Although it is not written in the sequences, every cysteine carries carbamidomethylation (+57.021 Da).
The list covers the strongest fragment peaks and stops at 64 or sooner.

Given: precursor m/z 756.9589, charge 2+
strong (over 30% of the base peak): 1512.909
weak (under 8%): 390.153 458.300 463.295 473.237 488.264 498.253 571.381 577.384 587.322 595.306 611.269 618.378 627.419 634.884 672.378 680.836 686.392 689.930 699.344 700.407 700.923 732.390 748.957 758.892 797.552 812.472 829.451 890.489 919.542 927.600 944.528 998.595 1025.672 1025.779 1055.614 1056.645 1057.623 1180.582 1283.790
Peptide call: LMDKVELLLPKK[+86.0368] - 55%; LMDKVELLLPK[+86.0368]K - 30%
Too few site-determining ions to place the modification firmly.
Source protein: Mitochondrial pyruvate carrier 2 (Mpc2, Q9D023) | Protein positions: 16-27 | Organism: Mus musculus
Interpreted peaks, assuming the first:
parent: 1512.909
y3: 458.300
b9: 1055.614
y8: 1025.672
y4: 571.381
y6: 797.552
y9++: 577.384
b5: 587.322
y11++: 700.407
b6-NH3: 699.344
y10++: 634.884
b7: 829.451

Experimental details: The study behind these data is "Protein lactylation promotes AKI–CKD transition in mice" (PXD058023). Biological source: Mus musculus. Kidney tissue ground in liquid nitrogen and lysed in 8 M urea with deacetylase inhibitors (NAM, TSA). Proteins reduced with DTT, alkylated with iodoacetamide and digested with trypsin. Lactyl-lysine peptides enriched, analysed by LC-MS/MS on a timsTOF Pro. Sample conditions: material: kidney. Enzyme: trypsin. Data acquired on timsTOF Pro. The peak lists were processed by MaxQuant, which moves fragments of known charge to their 1+ m/z.